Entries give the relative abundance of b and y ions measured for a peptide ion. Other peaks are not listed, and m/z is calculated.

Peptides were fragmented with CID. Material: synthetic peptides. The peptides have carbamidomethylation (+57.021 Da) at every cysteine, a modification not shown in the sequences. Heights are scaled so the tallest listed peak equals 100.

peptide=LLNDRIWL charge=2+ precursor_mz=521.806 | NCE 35
227.175 30 b2
318.181 38 y2
341.218 4 b3
431.265 5 y3
456.245 100 b4
465.264 2 y7 2+
587.366 3 y4
612.346 7 b5
702.393 7 y5
725.430 69 b6
816.436 89 y6
911.510 31 b7
929.520 4 y7

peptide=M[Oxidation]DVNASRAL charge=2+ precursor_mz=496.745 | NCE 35
203.139 5 y2
263.070 27 b2
359.240 12 y3
362.138 76 b3
365.714 4 y7 2+
395.679 25 b7 2+
423.227 12 y8 2+
431.198 67 b8 2+
446.272 38 y4
476.181 17 b4
517.309 28 y5
547.218 19 b5
631.352 100 y6
634.250 3 b6
730.421 23 y7
790.351 12 b7
845.448 4 y8
861.388 4 b8

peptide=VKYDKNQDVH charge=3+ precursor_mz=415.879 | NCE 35
156.077 8 y1
228.171 10 b2
255.145 7 y2
306.640 3 y5 2+
317.682 1 b5 2+
370.172 9 y3
374.703 2 b6 2+
391.234 2 b3
428.201 5 y7 2+
496.246 9 b8 2+
498.231 2 y4
506.261 2 b4
509.733 100 y8 2+
545.780 5 b9 2+
573.781 20 y9 2+
612.274 2 y5
634.356 3 b5

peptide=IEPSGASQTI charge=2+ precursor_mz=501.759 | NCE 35
233.150 3 y2
243.134 5 b2
361.208 2 y3
427.219 5 b4
448.240 66 y4
484.240 10 b5
555.277 100 b6
576.299 3 y6
642.309 3 b7
760.384 3 y8
770.368 5 b8
871.416 5 b9

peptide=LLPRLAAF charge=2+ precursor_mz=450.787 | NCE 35
166.086 9 y1
227.175 36 b2
237.123 7 y2
337.703 42 y6 2+
368.247 5 b7 2+
394.245 1 y7 2+
593.413 3 b5
664.450 11 b6
674.398 100 y6
735.488 11 b7

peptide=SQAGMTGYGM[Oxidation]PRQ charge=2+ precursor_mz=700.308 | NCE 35
303.178 2 y2
400.230 100 y3
475.197 10 b5
547.266 8 y4
557.244 2 y10 2+
576.245 4 b6
592.763 4 y11 2+
604.287 71 y5
627.274 43 b12 2+
633.266 10 b7
656.792 2 y12 2+
767.350 30 y6
796.329 13 b8
824.372 34 y7
853.351 4 b9
925.420 33 y8
1000.386 44 b10
1097.439 3 b11
1253.540 3 b12

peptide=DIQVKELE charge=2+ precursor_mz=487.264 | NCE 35
148.060 19 y1
229.118 52 b2
261.145 11 y2
357.177 38 b3
373.208 65 y6 2+
390.187 4 y3
413.737 15 b7 2+
429.750 5 y7 2+
456.245 32 b4
518.282 41 y4
584.340 6 b5
617.350 65 y5
713.383 15 b6
745.409 100 y6
826.467 67 b7

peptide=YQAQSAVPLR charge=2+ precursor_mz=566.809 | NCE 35
175.119 2 y1
288.203 1 y2
292.129 36 b2
363.166 13 b3
385.256 100 y3
484.324 25 y4
485.277 9 y9 2+
491.225 12 b4
555.361 13 y5
578.257 2 b5
642.393 30 y6
649.294 8 b6
748.362 39 b7
770.452 25 y7
841.489 87 y8
958.499 3 b9

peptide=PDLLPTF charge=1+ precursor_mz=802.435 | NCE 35
267.134 5 y2
326.171 37 b3
364.187 100 y3
439.255 63 b4
477.271 10 y4
536.308 8 b5
590.355 2 y5
637.356 20 b6

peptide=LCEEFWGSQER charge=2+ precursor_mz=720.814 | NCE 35
274.122 13 b2
304.162 5 y2
403.165 7 b3
432.220 8 y3
519.252 23 y4
532.207 14 b4
576.274 100 y5
664.272 13 y10 2+
679.276 22 b5
762.353 68 y6
865.355 43 b6
909.421 39 y7
922.376 12 b7
1009.408 5 b8
1038.464 21 y8
1137.467 6 b9
1167.506 47 y9
1266.510 6 b10

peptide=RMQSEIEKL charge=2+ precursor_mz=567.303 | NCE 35
260.197 13 y2
389.239 5 y3
416.207 4 b3
501.755 5 b8 2+
502.324 9 y4
503.239 4 b4
632.282 28 b5
718.398 2 y6
745.366 48 b6
846.457 3 y7
874.409 100 b7
1002.504 7 b8